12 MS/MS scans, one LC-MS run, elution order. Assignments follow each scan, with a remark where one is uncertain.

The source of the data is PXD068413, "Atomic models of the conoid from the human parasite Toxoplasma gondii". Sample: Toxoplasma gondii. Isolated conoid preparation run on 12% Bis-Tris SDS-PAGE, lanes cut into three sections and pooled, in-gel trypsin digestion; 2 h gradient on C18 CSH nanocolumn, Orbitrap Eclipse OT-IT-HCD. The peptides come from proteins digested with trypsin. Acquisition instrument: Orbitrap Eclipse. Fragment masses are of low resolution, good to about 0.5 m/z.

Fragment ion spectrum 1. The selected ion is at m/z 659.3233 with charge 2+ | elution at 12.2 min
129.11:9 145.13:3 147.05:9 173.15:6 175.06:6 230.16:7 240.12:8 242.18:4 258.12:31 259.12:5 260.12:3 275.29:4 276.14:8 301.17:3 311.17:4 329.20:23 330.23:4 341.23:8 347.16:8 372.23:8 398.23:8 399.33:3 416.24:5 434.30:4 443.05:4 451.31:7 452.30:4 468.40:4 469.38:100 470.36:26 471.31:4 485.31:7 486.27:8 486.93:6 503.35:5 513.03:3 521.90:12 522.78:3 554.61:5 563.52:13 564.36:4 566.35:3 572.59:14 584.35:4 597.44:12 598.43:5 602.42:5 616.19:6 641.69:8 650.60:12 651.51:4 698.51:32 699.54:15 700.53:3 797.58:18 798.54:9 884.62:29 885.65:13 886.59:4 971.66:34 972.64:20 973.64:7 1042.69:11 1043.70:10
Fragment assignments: nothing assigned
Candidate sequences: no confident match

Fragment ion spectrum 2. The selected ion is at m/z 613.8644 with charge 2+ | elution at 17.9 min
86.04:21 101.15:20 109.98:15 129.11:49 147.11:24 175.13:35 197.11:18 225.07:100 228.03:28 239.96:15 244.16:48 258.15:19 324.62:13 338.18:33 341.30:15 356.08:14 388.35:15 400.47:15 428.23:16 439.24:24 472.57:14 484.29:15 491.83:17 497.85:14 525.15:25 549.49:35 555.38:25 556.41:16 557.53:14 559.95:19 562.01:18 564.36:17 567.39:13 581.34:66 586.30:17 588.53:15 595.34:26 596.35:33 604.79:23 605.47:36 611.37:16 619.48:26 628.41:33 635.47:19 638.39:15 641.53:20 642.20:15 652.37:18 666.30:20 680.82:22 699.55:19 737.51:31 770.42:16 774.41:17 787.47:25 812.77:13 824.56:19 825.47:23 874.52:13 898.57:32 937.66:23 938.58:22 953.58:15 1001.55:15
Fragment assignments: nothing assigned
Candidate sequences: no confident match

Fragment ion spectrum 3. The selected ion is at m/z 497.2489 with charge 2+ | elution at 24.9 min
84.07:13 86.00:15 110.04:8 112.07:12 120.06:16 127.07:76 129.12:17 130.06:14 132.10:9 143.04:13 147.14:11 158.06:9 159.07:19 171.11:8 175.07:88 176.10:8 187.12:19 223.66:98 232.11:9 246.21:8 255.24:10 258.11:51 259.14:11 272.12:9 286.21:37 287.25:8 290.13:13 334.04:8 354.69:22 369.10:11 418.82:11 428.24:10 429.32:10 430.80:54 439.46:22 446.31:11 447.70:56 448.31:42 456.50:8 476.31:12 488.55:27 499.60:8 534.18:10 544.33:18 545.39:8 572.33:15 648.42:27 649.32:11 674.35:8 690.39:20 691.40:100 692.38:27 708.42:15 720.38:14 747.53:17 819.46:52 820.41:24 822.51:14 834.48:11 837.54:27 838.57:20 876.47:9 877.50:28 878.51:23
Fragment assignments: nothing assigned
Candidate sequences: unassigned

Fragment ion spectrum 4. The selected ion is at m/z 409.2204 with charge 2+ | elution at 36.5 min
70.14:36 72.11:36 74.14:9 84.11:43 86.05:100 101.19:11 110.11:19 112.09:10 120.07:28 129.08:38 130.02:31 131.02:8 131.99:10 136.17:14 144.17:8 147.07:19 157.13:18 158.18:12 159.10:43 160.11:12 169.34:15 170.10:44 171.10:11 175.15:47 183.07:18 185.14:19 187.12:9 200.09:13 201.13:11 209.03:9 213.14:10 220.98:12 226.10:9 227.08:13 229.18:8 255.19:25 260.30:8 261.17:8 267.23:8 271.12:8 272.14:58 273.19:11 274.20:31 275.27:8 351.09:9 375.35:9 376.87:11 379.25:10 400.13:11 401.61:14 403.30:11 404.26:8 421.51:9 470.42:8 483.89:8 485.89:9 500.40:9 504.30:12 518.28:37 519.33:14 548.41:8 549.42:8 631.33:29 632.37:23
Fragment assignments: nothing assigned
Candidate sequences: none found

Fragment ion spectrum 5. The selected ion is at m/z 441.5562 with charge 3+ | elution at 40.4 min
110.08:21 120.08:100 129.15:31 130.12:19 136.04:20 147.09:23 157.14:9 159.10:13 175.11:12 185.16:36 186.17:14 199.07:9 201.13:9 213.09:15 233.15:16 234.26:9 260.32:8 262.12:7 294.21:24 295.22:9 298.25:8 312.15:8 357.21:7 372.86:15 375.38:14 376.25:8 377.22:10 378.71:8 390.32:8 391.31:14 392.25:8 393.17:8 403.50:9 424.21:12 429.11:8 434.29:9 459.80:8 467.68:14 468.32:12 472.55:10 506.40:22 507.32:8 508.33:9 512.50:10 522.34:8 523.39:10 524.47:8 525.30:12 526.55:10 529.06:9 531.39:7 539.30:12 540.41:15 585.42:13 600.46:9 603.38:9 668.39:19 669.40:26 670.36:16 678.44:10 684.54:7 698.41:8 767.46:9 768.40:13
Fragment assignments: nothing assigned
Candidate sequences: unknown

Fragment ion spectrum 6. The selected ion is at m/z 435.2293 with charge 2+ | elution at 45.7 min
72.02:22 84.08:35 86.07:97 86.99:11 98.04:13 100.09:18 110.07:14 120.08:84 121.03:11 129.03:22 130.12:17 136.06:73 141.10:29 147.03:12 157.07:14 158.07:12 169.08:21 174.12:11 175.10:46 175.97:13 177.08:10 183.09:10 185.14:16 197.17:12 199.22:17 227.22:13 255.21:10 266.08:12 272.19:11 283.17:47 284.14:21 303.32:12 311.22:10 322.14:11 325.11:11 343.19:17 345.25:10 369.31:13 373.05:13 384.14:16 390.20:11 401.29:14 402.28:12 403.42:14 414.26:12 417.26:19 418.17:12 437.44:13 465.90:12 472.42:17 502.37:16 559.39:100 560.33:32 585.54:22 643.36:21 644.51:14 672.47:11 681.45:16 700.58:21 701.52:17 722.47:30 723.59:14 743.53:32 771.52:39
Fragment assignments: nothing assigned
Candidate sequences: no confident match

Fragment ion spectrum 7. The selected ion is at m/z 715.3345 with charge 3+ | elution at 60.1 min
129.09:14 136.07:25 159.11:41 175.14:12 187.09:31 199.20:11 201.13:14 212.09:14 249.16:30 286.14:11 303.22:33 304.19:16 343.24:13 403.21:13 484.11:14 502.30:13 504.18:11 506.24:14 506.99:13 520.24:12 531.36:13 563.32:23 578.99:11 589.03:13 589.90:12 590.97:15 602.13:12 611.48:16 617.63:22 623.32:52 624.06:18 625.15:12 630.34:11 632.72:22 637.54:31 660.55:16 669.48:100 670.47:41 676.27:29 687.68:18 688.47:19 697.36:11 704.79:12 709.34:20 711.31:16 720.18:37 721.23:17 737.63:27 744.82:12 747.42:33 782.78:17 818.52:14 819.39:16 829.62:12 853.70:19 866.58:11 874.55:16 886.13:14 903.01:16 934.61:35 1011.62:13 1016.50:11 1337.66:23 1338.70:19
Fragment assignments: 563.32 y5+; 676.27 y6+; 747.42 y7+; 818.52 y8+; 1337.66 y12+; 669.48 y12++; 720.18 y13++; 187.09 b2+; 286.14 b3+; 343.24 b4+; 506.24 b5+; 129.09 y1-H2O+; 201.13 y2-NH3+; 688.47 b7-H2O+; 159.11 a2+; 709.34 precursor-H2O+++; 136.07 immonium Y; 1338.70 y12+ 13C
Candidate sequences:
- SVVGYTVTPC[Carbamidomethyl]DM[Oxidation]AAIDETAK - 98%
Backbone bonds with an ion: 10 of 19

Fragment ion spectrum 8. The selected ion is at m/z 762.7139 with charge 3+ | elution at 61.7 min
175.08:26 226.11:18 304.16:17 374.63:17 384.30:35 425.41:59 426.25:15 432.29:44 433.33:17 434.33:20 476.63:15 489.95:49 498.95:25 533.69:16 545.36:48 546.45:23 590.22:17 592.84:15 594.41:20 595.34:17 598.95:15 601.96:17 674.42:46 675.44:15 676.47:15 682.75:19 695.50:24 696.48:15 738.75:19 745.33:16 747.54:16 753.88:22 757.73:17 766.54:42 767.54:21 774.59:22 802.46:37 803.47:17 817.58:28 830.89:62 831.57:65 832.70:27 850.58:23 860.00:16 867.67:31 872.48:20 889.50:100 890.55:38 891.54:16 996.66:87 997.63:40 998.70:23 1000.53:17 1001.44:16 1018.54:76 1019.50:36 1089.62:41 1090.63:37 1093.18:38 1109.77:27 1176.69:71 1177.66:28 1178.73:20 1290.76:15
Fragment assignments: nothing assigned
Candidate sequences: unassigned

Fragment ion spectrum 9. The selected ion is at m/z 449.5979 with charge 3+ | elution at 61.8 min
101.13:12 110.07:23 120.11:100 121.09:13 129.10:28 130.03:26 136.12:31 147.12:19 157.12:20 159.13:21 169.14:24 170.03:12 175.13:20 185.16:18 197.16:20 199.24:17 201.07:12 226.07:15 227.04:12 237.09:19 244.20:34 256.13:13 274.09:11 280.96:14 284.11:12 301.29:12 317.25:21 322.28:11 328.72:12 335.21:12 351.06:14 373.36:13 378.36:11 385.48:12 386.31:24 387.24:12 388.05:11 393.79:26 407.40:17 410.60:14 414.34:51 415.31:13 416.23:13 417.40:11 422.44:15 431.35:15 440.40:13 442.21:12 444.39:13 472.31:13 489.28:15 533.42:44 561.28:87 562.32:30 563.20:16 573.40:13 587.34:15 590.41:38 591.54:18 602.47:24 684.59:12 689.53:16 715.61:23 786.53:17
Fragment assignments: 147.12 y1+; 317.25 y3+; 416.23 y4+; 590.41 y6+; 689.53 y7+; 786.53 y8+; 393.79 y8++; 301.29 b3+; 414.34 b4+; 561.28 b5+; 197.16 b2-NH3+; 386.31 a4+; 129.10 a1+ or y1-H2O+; 120.11 immonium F; 415.31 b4+ 13C; 562.32 b5+ 13C; 591.54 y6+ 13C
Candidate sequences:
- RGSLFPVSSVLGK - 95%
Backbone bonds with an ion: 8 of 12

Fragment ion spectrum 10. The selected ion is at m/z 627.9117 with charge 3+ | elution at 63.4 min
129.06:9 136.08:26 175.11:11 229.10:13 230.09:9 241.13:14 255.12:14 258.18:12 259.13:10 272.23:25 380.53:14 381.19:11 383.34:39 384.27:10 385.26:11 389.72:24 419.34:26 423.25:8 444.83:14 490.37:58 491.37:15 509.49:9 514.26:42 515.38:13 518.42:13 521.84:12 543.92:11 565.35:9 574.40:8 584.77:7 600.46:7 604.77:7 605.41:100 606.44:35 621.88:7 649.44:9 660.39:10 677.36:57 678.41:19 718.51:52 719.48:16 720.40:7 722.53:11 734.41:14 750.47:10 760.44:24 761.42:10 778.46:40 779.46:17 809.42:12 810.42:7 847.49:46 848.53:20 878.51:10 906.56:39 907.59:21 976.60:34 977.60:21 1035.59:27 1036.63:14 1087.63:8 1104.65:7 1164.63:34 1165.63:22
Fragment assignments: nothing assigned
Candidate sequences: no confident match

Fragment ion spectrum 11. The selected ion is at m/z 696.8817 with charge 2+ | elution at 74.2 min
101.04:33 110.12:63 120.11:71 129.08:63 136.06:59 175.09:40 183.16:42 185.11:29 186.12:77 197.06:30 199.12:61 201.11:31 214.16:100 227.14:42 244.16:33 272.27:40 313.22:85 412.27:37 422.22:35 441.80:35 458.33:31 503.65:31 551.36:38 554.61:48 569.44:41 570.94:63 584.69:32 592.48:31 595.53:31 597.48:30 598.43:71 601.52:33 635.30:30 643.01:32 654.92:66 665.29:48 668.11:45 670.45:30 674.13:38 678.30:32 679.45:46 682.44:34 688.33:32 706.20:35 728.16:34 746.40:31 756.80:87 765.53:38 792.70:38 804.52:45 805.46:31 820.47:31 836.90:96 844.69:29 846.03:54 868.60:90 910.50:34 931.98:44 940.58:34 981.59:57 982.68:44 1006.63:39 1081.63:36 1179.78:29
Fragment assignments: 422.22 y3+; 569.44 y4+; 868.60 y7+; 981.59 y8+; 1179.78 y10+; 214.16 b2+; 313.22 b3+; 412.27 b4+; 551.36 y4-H2O+; 197.06 b2-NH3+; 186.12 a2+; 688.33 precursor-H2O++; 120.11 immonium F; 982.68 y8+ 13C
Candidate sequences:
- NVVVIGLEM[Oxidation]FQK - 90%
Backbone bonds with an ion: 6 of 11

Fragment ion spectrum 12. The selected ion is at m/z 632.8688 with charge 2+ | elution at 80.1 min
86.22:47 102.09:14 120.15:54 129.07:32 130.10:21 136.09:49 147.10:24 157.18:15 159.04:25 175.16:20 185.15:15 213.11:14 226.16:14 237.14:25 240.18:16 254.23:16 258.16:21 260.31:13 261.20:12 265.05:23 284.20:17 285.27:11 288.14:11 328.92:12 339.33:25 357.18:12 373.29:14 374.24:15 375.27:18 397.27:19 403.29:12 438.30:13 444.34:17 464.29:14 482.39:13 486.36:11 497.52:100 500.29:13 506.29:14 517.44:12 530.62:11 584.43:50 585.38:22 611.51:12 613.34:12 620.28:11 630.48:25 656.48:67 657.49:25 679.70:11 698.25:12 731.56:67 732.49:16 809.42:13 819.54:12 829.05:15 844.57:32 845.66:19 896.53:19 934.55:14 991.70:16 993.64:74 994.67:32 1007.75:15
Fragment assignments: nothing assigned
Candidate sequences: unassigned